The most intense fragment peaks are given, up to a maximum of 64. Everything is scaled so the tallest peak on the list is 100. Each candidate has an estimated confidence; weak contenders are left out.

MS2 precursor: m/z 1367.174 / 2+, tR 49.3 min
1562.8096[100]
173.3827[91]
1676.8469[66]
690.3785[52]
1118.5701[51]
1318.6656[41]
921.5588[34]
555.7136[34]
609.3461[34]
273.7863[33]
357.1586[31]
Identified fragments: 690.3785 (y6) | 1118.5701 (y10) | 1562.8096 (y14) | 1676.8469 (y15 +N)
Putative peptide: VQVADAGDMGINPFSIDEAIATIETR (60%)
Neutral mass: 2732.333 Da

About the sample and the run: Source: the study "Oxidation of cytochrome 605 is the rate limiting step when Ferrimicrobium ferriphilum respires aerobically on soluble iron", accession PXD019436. The sample is from Ferrimicrobium acidiphilum DSM 19497. Recorded for this sample: strain: DSM 19497; material: cells. Enzyme: trypsin. The peptide ions were fragmented by HCD; the mass spectrometer was Orbitrap Fusion.